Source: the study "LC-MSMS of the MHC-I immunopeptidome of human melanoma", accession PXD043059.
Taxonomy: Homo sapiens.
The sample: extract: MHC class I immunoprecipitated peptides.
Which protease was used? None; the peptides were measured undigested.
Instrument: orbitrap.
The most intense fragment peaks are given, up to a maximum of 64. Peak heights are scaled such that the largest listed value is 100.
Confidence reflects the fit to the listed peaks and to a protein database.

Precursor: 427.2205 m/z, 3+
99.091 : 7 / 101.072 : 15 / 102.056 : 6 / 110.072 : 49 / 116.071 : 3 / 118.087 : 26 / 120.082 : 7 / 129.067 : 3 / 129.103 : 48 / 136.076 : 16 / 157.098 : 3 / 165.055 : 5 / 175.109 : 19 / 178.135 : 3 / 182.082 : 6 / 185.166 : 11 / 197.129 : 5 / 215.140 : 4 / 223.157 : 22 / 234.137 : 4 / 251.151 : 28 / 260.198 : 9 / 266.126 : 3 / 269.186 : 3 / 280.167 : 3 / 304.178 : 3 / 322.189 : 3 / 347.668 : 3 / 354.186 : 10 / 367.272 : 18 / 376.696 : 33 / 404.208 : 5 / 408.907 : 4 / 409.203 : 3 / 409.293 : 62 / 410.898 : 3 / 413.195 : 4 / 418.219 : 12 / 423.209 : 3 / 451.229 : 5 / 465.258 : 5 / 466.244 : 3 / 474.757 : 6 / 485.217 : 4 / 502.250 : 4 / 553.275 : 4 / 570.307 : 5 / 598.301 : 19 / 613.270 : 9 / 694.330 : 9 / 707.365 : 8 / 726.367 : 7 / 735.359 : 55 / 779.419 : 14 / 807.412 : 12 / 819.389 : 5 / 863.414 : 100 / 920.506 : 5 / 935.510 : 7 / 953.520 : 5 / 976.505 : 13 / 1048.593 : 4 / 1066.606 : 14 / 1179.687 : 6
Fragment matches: 118.09 y1, 175.11 y2, 251.15 b2, 322.19 b3, 451.23 b4, 598.30 b5, 735.36 b6, 863.41 b7, 976.51 b8, 553.28 b9++, 157.10 y2-H2O, 304.18 b3-H2O, 423.21 b7-H2O++, 223.16 a2, 570.31 a5, 707.37 a6, 266.13 int(HQ), 413.20 int(FHQ), 485.22 int(AEFH), 101.07 imm(Q), 102.06 imm(E), 110.07 imm(H), 120.08 imm(F)
Putative peptide: HLAEFHQIEGV
Confidence: high, 99%
Could also be: none
Mods: none | Chemical formula: C58H86N16O17 | Calculated monoisotopic mass: 1278.6357 Da | Cleavages seen: 9 of 10 | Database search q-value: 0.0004 | Neutral mass: 1278.640 Da | Order not shown by the fragments: H1-L2